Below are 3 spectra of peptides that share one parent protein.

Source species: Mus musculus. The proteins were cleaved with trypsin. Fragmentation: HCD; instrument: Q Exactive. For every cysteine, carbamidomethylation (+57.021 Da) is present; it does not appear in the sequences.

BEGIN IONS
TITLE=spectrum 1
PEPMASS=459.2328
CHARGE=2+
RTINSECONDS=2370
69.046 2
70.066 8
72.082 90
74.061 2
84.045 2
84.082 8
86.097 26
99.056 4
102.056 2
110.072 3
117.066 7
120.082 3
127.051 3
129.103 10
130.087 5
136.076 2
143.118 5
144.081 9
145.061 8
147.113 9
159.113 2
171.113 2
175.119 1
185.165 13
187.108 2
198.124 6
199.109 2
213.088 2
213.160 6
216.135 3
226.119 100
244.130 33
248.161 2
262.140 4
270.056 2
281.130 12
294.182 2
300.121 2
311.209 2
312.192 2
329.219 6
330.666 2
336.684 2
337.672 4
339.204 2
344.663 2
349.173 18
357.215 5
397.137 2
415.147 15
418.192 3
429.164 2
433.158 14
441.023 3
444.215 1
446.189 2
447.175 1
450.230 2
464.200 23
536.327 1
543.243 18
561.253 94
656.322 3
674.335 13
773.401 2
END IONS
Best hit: GSVLPN[Deamidated]SDK
Confidence: 99%
Peak identities:
- b3-H2O, 226.119
- y5, 561.253
- V immonium, 72.082
- b3, 244.130
- L/I immonium, 86.097
- y4, 464.200
- y3, 349.173
- y5-H2O, 543.243
- int PN[Deamidated]SD, 415.147
- int VL-CO, 185.165
- y6, 674.335
- y5++, 281.130
- y1-H2O, 129.103
- y1, 147.113
- K-NH3 immonium, 84.082
- b2, 145.061
- P immonium, 70.066
- a2, 117.066
- a4, 329.219
- int VL, 213.160
- b4, 357.215
- y1-NH3, 130.087
- y6++, 337.672
- y2, 262.140
- a3, 216.135
- b2-H2O, 127.051
- b7, 656.322
- int PN[Deamidated]S, 300.121
- int SV, 187.108
- y4-H2O, 446.189
- int SV-CO, 159.113
- precursor-H2O++, 450.230
- b4-H2O, 339.204
- y7, 773.401
- int PN[Deamidated], 213.088
- y4-NH3, 447.175

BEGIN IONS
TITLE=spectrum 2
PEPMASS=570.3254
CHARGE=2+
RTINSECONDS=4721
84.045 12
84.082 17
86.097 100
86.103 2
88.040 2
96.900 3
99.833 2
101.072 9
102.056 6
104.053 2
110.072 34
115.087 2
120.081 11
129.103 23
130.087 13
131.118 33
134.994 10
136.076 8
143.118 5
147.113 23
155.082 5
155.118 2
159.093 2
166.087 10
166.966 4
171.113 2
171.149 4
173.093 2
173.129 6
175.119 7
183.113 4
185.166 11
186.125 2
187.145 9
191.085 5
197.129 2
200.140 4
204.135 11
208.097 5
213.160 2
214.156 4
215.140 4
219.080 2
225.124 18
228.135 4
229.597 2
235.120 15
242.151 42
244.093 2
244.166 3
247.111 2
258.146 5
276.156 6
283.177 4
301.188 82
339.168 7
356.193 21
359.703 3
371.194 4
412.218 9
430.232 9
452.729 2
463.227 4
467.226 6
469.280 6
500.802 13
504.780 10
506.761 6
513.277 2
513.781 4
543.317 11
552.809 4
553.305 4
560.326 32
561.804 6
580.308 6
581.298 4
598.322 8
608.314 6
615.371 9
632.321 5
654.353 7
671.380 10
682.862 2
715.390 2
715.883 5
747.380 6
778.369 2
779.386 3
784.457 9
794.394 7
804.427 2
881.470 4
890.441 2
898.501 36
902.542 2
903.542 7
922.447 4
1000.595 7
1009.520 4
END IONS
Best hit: LQNLQLQ[Deamidated]PGK
Confidence: 99%
Peak identities:
- L/I immonium, 86.097
- y3, 301.188
- b2, 242.151
- y8, 898.501
- y1, 147.113
- y1-H2O, 129.103
- b3, 356.193
- b2-NH3, 225.124
- K-NH3 immonium, 84.082
- y1-NH3, 130.087
- Q-NH3 immonium, 84.045
- y2, 204.135
- y5, 543.317
- y6, 671.380
- Q immonium, 101.072
- y7, 784.457
- y4, 430.232
- y4-H2O, 412.218
- b3-NH3, 339.168
- y6-NH3, 654.353
- b4, 469.280
- b5-NH3, 580.308
- int PG, 155.082
- int NL, 228.135
- y3-H2O, 283.177
- y9++, 513.781
- int QLQ[Deamidated], 371.194
- a2, 214.156
- y8-NH3, 881.470
- int NL-CO, 200.140
- y2-H2O, 186.125

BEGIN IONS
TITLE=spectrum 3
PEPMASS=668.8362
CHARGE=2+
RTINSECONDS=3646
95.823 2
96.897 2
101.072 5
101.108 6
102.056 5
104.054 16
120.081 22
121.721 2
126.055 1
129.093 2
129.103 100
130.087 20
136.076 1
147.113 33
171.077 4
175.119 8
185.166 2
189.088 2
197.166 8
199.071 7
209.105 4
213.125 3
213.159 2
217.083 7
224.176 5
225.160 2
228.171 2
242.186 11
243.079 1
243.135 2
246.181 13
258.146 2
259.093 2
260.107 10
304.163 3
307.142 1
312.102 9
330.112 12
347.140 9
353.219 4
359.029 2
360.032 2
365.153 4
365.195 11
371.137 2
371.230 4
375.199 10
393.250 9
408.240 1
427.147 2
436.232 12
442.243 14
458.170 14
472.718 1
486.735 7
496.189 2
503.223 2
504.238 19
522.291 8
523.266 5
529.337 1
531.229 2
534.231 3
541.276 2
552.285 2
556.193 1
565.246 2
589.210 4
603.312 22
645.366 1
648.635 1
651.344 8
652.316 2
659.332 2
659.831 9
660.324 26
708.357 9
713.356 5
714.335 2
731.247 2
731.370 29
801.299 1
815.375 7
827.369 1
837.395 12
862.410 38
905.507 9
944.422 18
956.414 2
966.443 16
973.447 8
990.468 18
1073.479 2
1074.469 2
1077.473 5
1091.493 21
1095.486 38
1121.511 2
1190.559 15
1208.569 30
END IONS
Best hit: KLEEEGEQ[Deamidated]FVK
Confidence: 99%
Peak identities:
- y1-H2O, 129.103
- y9, 1095.486
- y1, 147.113
- y10, 1208.569
- precursor-NH3++, 660.324
- F immonium, 120.081
- b9, 1091.493
- y1-NH3, 130.087
- b8, 944.422
- y8, 966.443
- b10, 1190.559
- y2, 246.181
- y7, 837.395
- b2, 242.186
- y6, 708.357
- precursor-H2O++, 659.831
- y3, 393.250
- y4, 522.291
- b7, 815.375
- a1, 101.108
- y9-H2O, 1077.473
- b2-H2O, 224.176
- E immonium, 102.056
- b3-H2O, 353.219
- b3, 371.230
- b2-NH3, 225.160
- b9-H2O, 1073.479
- b9-NH3, 1074.469
- y2-H2O, 228.171
- int LE, 243.135
- int EE, 259.093
- b8++, 472.718

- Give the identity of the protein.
  Sterol carrier protein 2 (Scp2, P32020).

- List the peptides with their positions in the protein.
  KLEEEGEQFVK (443-453), GSVLPNSDK (483-491), LQNLQLQPGK (535-544).

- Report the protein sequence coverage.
  Of 547 residues, they cover 30 (5%).